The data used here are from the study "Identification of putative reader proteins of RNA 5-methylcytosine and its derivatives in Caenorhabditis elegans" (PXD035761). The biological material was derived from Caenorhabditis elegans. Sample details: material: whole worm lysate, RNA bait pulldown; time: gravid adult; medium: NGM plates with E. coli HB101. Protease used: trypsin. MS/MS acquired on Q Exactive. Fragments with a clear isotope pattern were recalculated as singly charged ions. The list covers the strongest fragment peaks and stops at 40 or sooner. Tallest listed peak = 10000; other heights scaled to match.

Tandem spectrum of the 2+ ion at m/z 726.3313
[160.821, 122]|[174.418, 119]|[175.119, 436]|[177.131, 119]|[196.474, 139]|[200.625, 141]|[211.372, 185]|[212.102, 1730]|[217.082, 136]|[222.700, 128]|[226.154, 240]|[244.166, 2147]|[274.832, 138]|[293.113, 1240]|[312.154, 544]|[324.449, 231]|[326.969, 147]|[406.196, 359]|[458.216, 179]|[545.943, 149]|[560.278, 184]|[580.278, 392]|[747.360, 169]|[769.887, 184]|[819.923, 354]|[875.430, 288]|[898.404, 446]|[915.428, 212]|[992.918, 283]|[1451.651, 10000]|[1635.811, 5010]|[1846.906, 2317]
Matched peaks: y1+ +R at 175.119, y7+ at 915.428, y7++ at 458.216, y9++ +LM at 580.278, b2+ +YE at 293.113, b3+ +L at 406.196, y7-NH3+ at 898.404, precursor+ at 1451.651
ID: YELMPNEERDR 90%
Calculated monoisotopic mass: 1450.6511 Da
Precursor mass error: -2.1 ppm
Intensity explained: 47%
Bond coverage: 4 of 10
From protein: DUF4806 domain-containing protein (C28C12.12, Q95QT5)
Location: 147-157
Observed mass: 1450.648 Da